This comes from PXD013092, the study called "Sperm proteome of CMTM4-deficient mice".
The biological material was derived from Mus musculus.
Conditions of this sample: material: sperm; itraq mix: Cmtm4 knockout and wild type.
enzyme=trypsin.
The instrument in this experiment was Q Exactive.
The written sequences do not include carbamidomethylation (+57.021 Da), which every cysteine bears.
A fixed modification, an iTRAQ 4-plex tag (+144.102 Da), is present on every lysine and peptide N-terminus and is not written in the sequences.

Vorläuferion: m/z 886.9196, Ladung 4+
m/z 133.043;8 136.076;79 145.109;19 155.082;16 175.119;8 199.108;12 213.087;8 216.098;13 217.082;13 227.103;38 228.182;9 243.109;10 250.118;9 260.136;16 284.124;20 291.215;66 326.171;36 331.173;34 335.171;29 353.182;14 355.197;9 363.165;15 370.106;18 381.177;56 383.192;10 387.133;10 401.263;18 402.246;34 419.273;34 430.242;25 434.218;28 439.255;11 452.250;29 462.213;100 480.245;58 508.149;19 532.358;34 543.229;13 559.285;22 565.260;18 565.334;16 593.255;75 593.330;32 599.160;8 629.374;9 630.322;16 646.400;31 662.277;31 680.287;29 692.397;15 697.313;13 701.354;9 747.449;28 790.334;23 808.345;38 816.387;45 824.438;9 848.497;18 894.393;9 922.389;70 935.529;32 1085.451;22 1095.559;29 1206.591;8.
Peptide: DAMMSQNYSETPGPEVIVNNQCSTTNLQK 0.99
Modified residues: only the fixed ones | Theoretical neutral mass: 3543.6524 Da | Error: -0.9 ppm | Matched intensity: 78% | Bonds covered: 16 of 28 | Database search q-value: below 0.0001 | Organism: Mus musculus | Measured neutral mass: 3543.649 Da | Stretches of unproven order: S9-Q21
Fragment annotation:
m/z 133.043;8[imm. C(cam)] 136.076;79[imm. Y] 145.109;19[tag ion] 155.082;16[internal PG] 175.119;8[unassigned] 199.108;12[internal TP] 213.087;8[unassigned] 216.098;13[internal SQ] 217.082;13[internal SE] 227.103;38[internal PE] 228.182;9[unassigned] 243.109;10[internal QN] 250.118;9[unassigned] 260.136;16[b1] 284.124;20[internal GPE] 291.215;66[y1] 326.171;36[internal PEV] 331.173;34[b2] 335.171;29[unassigned] 353.182;14[internal TPGP] 355.197;9[unassigned] 363.165;15[unassigned] 370.106;18[unassigned] 381.177;56[internal PGPE] 383.192;10[internal GPEV] 387.133;10[unassigned] 401.263;18[y2-18] 402.246;34[y2-17] 419.273;34[y2] 430.242;25[unassigned] 434.218;28[a3] 439.255;11[internal PEVI] 452.250;29[unassigned] 462.213;100[b3] 480.245;58[internal PGPEV] 508.149;19[unassigned] 532.358;34[y3] 543.229;13[unassigned] 559.285;22[unassigned] 565.260;18[a4] 565.334;16[unassigned] 593.255;75[b4] 593.330;32[internal PGPEVI] 599.160;8[unassigned] 629.374;9[y4-17] 630.322;16[unassigned] 646.400;31[y4] 662.277;31[b5-18] 680.287;29[b5] 692.397;15[unassigned] 697.313;13[unassigned] 701.354;9[unassigned] 747.449;28[y5] 790.334;23[b6-18] 808.345;38[b6] 816.387;45[unassigned] 824.438;9[unassigned] 848.497;18[y6] 894.393;9[a7] 922.389;70[b7] 935.529;32[y7] 1085.451;22[b8] 1095.559;29[y8] 1206.591;8[y9-17].